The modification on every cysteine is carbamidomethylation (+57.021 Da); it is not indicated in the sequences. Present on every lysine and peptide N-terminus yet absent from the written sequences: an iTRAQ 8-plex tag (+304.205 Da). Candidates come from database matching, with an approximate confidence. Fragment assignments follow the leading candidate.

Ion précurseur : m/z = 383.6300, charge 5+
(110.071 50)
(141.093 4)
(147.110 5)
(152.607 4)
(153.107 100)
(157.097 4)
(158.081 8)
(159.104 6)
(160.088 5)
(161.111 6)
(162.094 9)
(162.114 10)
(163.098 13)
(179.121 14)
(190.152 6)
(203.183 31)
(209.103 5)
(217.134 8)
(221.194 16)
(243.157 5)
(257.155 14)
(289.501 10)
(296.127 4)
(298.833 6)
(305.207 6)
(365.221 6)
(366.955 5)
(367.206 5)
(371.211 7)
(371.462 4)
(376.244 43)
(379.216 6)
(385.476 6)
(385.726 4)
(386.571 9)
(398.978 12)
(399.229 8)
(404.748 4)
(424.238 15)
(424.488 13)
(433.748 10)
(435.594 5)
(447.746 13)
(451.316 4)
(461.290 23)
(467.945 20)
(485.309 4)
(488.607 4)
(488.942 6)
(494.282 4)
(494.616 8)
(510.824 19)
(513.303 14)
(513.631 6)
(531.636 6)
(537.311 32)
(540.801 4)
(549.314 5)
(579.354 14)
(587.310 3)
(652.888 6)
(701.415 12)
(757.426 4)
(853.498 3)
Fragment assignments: no assignments
Sequence: not identified

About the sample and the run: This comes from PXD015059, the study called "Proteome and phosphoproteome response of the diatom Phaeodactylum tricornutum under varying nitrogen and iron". organism=Phaeodactylum tricornutum. Peptides were produced with trypsin as the protease. Acquisition was done on LTQ Orbitrap Velos.